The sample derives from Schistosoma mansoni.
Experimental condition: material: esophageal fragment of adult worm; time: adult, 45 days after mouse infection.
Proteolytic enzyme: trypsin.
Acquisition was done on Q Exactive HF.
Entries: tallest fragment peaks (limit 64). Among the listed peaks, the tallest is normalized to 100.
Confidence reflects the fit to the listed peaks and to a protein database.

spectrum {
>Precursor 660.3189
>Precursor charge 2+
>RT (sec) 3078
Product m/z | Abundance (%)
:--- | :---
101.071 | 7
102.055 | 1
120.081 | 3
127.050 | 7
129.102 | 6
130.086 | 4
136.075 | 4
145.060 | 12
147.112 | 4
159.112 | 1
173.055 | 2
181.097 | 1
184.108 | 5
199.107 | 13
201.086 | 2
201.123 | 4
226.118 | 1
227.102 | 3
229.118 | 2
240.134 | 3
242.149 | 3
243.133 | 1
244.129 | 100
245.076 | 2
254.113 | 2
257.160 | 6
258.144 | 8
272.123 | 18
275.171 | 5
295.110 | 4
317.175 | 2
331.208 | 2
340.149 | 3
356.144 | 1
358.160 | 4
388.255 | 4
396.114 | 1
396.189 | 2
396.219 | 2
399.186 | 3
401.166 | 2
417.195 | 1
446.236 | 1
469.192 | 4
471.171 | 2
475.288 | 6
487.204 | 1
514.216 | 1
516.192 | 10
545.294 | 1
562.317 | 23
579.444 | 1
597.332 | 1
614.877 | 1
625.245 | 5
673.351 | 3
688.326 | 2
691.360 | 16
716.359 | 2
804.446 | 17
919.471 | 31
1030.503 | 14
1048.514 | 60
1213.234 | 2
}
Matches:
1. [Carbamidomethyl]-DVEDLESSLQK 80%
2. D[Carbamidomethyl]VEDLESSLQK 5%
Measured neutral mass: 1318.623 Da
Peak labels for the leading candidate: y1 +K = 147.112; y2 +Q = 275.171; y3 +L = 388.255; y4 +S = 475.288; y5 +S = 562.317; y6 +E = 691.360; y7 +L = 804.446; y8 +D = 919.471; y9 +E = 1048.514; b1 +[Carbamidomethyl]-D = 173.055; b2 +V = 272.123; b3 +E = 401.166; b4 +D = 516.192; y1-H2O = 129.102; y1-NH3 = 130.086; y2-H2O = 257.160; y2-NH3 = 258.144; y5-NH3 = 545.294; y6-H2O = 673.351; y9-H2O = 1030.503; b2-H2O = 254.113; a1 = 145.060; a2 = 244.129; int. SL = 201.123; int. VE = 229.118; int. LQ = 242.149; int. LE = 243.133; int. ED = 245.076; int. EDL-H2O = 340.149; int. EDL = 358.160; int. LESS = 417.195; int. EDLE = 487.204; imm. Q = 101.071; imm. E = 102.055